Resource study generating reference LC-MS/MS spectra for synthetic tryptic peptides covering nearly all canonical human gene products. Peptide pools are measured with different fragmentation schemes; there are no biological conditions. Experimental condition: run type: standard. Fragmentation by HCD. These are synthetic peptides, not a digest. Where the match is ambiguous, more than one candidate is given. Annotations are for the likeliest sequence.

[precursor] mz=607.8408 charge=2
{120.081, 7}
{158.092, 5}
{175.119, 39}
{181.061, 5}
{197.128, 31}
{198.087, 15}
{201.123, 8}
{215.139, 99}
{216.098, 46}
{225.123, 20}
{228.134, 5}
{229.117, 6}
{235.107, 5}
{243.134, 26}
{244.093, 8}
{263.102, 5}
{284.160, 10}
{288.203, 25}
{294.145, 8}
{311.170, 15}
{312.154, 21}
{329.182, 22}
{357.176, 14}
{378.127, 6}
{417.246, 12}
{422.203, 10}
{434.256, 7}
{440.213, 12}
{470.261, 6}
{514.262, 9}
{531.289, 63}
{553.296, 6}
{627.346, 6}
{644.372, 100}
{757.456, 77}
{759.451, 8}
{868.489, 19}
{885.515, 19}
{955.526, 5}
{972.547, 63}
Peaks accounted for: 158.092 -> y1-NH3, 175.119 -> y1, 198.087 -> internal SQ-H2O, 201.123 -> internal LS, 215.139 -> a2, 216.098 -> internal SQ, 225.123 -> b2-H2O, 228.134 -> internal LN, 243.134 -> b2, 244.093 -> internal NE, 288.203 -> y2, 311.170 -> internal LSQ-H2O, 312.154 -> b3-H2O, 329.182 -> internal LSQ, 357.176 -> internal LNE, 417.246 -> y3, 434.256 -> y7-H2O++, 440.213 -> b4-H2O, 470.261 -> internal LLNE, 514.262 -> y4-NH3, 531.289 -> y4, 553.296 -> b5-H2O, 627.346 -> y5-NH3, 644.372 -> y5, 757.456 -> y6, 868.489 -> y7-NH3, 885.515 -> y7, 955.526 -> y8-NH3, 972.547 -> y8
ID: ELSQLLNEIR, 99%
Calculated mass: 1213.6667 Da
Measured neutral mass: 1213.667 Da